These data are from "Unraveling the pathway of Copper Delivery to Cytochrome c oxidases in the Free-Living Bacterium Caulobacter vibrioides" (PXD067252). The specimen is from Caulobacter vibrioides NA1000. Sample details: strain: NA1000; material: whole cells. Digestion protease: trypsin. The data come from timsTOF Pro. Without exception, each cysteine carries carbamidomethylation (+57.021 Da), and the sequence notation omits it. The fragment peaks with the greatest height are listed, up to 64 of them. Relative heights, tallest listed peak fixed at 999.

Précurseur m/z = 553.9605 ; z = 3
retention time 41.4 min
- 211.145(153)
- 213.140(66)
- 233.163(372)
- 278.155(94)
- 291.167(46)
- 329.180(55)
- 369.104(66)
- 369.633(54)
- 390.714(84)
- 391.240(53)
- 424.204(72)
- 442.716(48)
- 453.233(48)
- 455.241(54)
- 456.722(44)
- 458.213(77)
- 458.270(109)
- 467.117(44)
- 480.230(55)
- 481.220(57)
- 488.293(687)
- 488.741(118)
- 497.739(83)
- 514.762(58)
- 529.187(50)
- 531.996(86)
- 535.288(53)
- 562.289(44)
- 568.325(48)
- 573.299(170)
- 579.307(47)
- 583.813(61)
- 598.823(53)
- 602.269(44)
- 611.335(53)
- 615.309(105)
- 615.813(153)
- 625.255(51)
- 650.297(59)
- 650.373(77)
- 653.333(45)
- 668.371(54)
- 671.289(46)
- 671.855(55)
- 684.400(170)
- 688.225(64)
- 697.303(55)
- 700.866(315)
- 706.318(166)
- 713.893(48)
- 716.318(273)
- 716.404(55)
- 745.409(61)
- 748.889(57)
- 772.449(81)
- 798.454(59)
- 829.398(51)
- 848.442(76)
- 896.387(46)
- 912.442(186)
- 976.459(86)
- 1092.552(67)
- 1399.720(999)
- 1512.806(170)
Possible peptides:
1. FIGLHFM(ox)NPVPLMK, probability 99%
Modified residues: oxidation on M7 | Protein match: 3-hydroxybutyryl-CoA dehydrogenase (CCNA_00752, A0A0H3C7Q1) | Taxon: Caulobacter vibrioides | Residues whose order the peaks leave open: F6-M7, P9-V10, M13-K14
Explained peaks:
211.145 int PL
233.163 a2
278.155 y2
391.240 y3
455.241 int GLHF
480.230 b8-17(2+)
488.293 y4
488.741 b8(2+)
568.325 b5
615.309 y10(2+)
615.813 y10(2+) M+1
671.855 y11(2+)
684.400 y6
748.889 b13-17(2+)
798.454 y7
976.459 b8
1092.552 y9
1399.720 y12
1512.806 y13